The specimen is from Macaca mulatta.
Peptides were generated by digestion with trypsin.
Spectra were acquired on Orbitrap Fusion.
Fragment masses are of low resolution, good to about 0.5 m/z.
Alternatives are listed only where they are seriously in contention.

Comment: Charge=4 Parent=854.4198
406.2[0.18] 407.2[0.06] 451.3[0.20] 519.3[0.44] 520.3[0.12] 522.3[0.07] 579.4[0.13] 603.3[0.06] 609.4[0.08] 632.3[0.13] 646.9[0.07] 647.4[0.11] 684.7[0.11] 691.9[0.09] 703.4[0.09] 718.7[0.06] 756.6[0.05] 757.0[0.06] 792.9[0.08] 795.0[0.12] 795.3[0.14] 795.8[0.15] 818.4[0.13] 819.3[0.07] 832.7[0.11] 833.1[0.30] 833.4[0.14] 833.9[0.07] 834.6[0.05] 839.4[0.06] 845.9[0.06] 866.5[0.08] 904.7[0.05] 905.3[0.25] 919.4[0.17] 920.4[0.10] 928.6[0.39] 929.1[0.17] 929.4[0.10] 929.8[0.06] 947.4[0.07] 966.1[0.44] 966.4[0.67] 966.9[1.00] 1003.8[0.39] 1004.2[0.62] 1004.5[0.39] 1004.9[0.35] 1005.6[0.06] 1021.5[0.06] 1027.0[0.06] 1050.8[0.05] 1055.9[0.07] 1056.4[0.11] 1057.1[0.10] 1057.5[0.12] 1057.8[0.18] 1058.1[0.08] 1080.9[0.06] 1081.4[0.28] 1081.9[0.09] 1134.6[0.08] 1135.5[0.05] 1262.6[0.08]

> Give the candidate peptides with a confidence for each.
[TMTpro]-LQENNHC[Carbamidomethyl]HVAC[Carbamidomethyl]SALITDDLTDAIIC[Carbamidomethyl]AR
Confidence: almost certain, 99%

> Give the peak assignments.
406.2 = y3, 407.2 = y3 isotope, 519.3 = y4, 520.3 = y4 isotope, 632.3 = y5, 647.4 = a3, 684.7 = b15^3, 703.4 = y6, 795.3 = y14^2 or b18^3, 818.4 = y7, 819.3 = y7 isotope, 833.1 = b19^3, 919.4 = y8, 920.4 = y8 isotope, 928.6 = b22^3, 966.4 = b23^3, 1004.2 = b24^3, 1057.5 = b25^3, 1134.6 = b17^2, 1262.6 = y11

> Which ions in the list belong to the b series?
b15, b17, b19, b22, b23, b24 and b25.

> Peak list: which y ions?
y3, y4, y5, y6, y7, y8 and y11.

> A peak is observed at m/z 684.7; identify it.
That peak, m/z 684.7, is b15^3: the first 15 residues (LQENNHCHVACSALI), charge 3+.

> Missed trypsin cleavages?
Missed cleavages: none.